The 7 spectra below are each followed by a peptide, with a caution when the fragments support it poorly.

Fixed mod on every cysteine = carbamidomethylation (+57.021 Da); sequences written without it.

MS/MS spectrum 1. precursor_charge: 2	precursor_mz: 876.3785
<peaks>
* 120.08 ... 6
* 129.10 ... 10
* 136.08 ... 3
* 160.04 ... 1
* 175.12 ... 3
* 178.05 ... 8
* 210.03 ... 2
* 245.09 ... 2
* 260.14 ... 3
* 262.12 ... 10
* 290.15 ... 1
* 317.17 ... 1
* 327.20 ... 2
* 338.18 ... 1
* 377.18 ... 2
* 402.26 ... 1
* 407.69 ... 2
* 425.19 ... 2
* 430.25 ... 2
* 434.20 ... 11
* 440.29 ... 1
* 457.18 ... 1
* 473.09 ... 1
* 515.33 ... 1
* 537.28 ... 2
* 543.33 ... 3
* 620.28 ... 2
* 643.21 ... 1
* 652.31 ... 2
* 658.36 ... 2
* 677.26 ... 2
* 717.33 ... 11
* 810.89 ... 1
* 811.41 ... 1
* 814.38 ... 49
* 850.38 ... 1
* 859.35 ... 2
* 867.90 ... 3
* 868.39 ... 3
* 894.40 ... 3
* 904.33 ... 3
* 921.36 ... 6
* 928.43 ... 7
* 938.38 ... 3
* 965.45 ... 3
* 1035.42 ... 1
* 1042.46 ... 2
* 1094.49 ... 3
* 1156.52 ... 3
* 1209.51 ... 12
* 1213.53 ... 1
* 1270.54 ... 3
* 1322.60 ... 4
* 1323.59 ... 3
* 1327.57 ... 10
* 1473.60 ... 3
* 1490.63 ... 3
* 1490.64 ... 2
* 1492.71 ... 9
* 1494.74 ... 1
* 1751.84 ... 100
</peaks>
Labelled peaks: {"120.08": "imm. F", "136.08": "imm. Y", "175.12": "y1", "245.09": "b2-NH3", "262.12": "b2", "290.15": "y2", "377.18": "y3", "425.19": "b3", "434.20": "y4", "620.28": "y5", "717.33": "y6", "814.38": "y7", "921.36": "b9-NH3", "928.43": "y8", "938.38": "b9", "1035.42": "b10", "1042.46": "y9", "1156.52": "y10", "1213.53": "y11", "1270.54": "y12", "1327.57": "y13", "1473.60": "y14-NH3", "1490.64": "y14"}
Putative peptide: FNYGGGNNNPPWGSDR, high
Modifications: none | Protein match: Chromodomain-helicase-DNA-binding protein 2 (CHD2, O14647) | Observed mass: 1750.742 Da

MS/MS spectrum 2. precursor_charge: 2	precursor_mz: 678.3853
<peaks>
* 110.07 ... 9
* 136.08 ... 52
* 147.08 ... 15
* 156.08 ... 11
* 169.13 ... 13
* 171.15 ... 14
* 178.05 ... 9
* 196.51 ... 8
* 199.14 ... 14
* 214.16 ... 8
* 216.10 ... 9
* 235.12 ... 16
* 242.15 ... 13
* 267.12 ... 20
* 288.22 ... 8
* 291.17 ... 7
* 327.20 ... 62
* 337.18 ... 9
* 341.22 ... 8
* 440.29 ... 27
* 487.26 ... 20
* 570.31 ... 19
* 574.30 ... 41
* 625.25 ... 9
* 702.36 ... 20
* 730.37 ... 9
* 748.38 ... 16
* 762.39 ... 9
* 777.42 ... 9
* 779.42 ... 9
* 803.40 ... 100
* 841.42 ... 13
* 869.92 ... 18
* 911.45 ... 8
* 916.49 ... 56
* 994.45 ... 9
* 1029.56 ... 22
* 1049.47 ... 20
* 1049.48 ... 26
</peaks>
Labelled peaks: {"171.15": "a2", "199.14": "b2", "214.16": "QL-CO internal", "216.10": "QS internal", "242.15": "QL internal", "327.20": "b3", "341.22": "VQL internal", "440.29": "b4", "487.26": "y4", "570.31": "y10-H2O²⁺", "574.30": "y5", "702.36": "y6", "803.40": "y7", "916.49": "y8", "1029.56": "y9"}
Putative peptide: VVQLITQSPSQR, high
Modifications: none | Protein match: Ankyrin repeat domain-containing protein 27 (ANKRD27, Q96NW4) | Observed mass: 1354.756 Da

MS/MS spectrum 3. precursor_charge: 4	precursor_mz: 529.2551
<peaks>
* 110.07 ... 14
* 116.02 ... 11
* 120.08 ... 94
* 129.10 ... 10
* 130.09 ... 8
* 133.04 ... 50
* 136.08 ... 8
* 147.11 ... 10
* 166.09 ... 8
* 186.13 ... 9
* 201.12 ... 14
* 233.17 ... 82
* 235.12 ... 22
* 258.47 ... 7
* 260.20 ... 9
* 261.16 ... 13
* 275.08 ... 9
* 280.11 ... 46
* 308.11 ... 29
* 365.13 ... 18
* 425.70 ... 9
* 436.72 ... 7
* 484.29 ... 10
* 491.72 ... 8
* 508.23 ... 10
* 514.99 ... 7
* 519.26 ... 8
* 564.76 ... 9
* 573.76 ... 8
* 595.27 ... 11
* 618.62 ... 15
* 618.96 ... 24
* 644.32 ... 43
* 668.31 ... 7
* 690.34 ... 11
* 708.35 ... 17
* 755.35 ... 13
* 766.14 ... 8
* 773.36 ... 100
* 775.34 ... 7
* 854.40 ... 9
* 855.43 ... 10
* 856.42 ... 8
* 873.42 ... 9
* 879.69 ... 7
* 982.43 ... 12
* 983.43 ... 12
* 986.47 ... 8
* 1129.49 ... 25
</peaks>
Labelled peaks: {"110.07": "imm. H", "120.08": "imm. F", "129.10": "y1-H2O", "130.09": "y1-NH3", "133.04": "imm. C(cam)", "147.11": "y1", "201.12": "SL internal", "233.17": "a2", "235.12": "PH internal", "260.20": "y2", "261.16": "b2", "275.08": "CN internal", "436.72": "y7²⁺", "484.29": "y4", "508.23": "PHLC internal", "564.76": "y9-H2O²⁺", "573.76": "y9²⁺", "595.27": "PHLCS internal", "618.62": "y15³⁺", "618.96": "y15³⁺+i", "644.32": "y5", "708.35": "PHLCSL internal", "755.35": "y6-H2O", "773.36": "y6", "986.47": "y8", "1129.49": "y9-NH3"}
Putative peptide: IFPHLCSLCNVECSHLK, high
Modifications: only the fixed ones | Protein match: Zinc finger protein 638 (ZNF638, Q14966) | Observed mass: 2112.991 Da

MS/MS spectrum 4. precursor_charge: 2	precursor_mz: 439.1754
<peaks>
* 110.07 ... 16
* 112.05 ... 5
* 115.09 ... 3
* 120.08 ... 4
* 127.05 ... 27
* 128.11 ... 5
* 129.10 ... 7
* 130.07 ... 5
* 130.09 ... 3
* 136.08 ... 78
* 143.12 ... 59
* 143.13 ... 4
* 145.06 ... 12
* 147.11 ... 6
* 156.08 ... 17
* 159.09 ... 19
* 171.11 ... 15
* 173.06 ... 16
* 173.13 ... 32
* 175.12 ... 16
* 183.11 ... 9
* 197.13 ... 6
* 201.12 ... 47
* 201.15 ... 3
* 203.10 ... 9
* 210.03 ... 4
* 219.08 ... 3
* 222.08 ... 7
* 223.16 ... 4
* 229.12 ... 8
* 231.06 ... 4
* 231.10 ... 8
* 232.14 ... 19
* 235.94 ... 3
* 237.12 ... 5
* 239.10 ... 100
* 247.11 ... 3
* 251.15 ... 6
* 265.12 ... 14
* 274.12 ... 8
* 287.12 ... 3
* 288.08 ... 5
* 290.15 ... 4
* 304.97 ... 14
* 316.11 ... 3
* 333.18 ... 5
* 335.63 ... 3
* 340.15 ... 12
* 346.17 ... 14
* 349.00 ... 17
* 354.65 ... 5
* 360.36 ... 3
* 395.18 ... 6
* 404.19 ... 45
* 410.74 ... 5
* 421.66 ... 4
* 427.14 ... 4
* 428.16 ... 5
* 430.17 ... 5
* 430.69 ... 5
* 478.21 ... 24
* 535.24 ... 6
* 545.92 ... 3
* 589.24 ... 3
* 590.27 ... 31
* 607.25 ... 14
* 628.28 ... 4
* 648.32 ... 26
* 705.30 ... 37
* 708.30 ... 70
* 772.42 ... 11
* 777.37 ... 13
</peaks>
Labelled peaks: {"145.06": "a2", "159.09": "imm. W", "173.06": "b2", "175.12": "y1", "287.12": "y4-NH3²⁺", "288.08": "b3", "290.15": "y2", "404.19": "y3", "430.17": "prec-H2O²⁺", "590.27": "y4", "705.30": "y5"}
Putative peptide: GDDWNDR, fairly high
Modifications: none | Protein match: Serrate RNA effector molecule homolog (SRRT, Q9BXP5) | Observed mass: 876.336 Da

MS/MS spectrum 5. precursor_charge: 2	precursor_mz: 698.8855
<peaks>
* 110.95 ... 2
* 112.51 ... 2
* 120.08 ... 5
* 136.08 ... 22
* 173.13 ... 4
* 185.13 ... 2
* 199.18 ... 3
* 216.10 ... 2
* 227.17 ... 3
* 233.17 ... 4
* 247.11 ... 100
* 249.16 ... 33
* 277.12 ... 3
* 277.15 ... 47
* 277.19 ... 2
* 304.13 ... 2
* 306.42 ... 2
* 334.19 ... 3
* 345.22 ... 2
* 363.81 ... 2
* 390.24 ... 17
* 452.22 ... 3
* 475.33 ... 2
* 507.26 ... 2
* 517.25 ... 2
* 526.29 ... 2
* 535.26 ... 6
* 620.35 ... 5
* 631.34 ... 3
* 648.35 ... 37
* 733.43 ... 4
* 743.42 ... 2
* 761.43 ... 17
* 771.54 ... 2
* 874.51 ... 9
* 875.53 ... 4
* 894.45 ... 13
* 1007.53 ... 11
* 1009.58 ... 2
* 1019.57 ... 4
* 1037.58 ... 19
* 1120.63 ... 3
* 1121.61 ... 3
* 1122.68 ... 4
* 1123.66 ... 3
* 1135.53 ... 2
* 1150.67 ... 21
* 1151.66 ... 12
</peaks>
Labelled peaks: no assignments
Putative peptide: none found
Observed mass: 1395.756 Da

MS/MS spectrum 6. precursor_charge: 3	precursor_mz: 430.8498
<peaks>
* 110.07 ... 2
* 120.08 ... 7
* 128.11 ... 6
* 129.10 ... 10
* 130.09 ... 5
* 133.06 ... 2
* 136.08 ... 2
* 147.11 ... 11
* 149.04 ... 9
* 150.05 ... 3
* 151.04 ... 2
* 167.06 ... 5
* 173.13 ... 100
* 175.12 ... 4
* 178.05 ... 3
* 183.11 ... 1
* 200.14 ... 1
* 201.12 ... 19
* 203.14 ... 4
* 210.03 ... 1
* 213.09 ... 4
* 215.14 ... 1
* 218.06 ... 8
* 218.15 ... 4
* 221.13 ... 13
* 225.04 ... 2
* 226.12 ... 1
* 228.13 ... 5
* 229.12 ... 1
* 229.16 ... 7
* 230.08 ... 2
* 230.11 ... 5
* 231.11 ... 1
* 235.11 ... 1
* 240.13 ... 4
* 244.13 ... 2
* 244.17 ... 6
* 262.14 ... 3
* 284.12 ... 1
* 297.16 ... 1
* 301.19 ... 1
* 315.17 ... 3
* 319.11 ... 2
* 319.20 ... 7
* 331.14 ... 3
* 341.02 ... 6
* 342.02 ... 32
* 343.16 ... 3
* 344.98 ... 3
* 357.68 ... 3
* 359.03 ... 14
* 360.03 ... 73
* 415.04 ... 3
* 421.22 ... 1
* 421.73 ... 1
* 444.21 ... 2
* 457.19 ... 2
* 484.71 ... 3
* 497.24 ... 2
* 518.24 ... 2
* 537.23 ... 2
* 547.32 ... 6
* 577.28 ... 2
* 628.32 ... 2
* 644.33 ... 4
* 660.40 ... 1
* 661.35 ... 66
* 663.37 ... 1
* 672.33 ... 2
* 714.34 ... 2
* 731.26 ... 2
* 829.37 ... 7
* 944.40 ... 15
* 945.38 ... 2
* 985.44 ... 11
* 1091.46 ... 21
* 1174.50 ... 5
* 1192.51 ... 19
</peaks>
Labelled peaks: no assignments
Putative peptide: none found
Observed mass: 1289.528 Da

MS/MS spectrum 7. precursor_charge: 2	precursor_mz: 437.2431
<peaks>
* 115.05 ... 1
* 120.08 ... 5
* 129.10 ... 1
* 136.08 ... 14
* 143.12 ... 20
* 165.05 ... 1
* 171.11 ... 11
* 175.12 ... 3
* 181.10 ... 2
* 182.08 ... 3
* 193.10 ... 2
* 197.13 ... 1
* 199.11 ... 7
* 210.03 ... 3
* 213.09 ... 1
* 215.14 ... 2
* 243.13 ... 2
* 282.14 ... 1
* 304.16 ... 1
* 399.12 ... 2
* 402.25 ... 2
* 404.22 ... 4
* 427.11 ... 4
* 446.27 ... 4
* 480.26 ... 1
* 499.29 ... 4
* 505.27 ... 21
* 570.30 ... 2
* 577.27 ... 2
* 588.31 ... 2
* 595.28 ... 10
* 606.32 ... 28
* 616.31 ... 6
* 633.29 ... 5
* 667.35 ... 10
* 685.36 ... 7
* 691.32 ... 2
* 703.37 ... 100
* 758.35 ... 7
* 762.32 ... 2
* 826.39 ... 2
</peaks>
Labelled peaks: {"143.12": "a2", "171.11": "b2", "175.12": "y1", "181.10": "PT-H2O internal", "199.11": "PT internal", "404.22": "y3", "505.27": "y4", "588.31": "y5-H2O", "606.32": "y5", "685.36": "y6-H2O", "703.37": "y6"}
Putative peptide: GLPTTTQR, fairly high
Modifications: none | Observed mass: 872.472 Da

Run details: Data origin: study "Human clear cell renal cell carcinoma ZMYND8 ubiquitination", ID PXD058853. Origin (species): Homo sapiens. The study asks how the ubiquitin ligase adaptor SPOP modifies ZMYND8 in clear cell renal cell carcinoma and drives mTOR inhibitor resistance. For this dataset, tagged ZMYND8 was co-expressed with ubiquitin and SPOP in 293T cells and immunopurified (anti-HA or anti-Flag) to map ubiquitination sites. Cleavage enzyme: trypsin. The spectra were recorded on LTQ Orbitrap Elite. Where isotope peaks gave a fragment's charge, it was converted to its singly charged m/z.